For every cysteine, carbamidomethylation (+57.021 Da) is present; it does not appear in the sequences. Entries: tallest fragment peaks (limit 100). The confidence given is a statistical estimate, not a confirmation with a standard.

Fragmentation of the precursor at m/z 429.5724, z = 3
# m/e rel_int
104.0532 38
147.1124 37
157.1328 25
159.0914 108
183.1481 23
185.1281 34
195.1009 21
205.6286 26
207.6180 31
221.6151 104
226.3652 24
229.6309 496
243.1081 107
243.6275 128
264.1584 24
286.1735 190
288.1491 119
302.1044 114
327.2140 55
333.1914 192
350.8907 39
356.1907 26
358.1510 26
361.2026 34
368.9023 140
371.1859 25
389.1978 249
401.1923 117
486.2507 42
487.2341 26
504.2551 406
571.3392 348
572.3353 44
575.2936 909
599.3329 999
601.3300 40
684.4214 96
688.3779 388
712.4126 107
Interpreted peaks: 104.0532 imm M, 147.1124 y1, 157.1328 int(IA-CO), 159.0914 imm W, 185.1281 int(IA), 195.1009 b3 2+, 243.1081 int(AGN), 243.6275 b4 2+, 288.1491 b2, 333.1914 y2, 356.1907 int(IAGN), 358.1510 int(GNW), 361.2026 a3, 371.1859 b3-H2O, 389.1978 b3, 486.2507 b4, 487.2341 y4-NH3, 504.2551 y4, 571.3392 a5, 575.2936 y5, 599.3329 b5, 684.4214 a6, 688.3779 y6, 712.4126 b6
First choice: MRTPIIAGNWK
How sure: 99%
PTMs: none | Calculated mass: 1285.6965 Da | Share of listed intensity explained: 75% | Residues whose order the peaks leave open: M1-R2, G8-N9

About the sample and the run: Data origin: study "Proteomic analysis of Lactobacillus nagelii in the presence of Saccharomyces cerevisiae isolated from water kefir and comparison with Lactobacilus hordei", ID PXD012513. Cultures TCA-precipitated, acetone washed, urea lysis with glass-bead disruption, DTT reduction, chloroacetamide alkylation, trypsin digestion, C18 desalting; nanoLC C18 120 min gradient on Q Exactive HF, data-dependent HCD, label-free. Recorded for this sample: organism: Liquorilactobacillus hordei; strain: TMW 1.1822; material: whole culture cells; treatment: none (single culture); time: 10 hour; medium: water kefir medium. Digest: trypsin. Acquired on Q Exactive HF with HCD.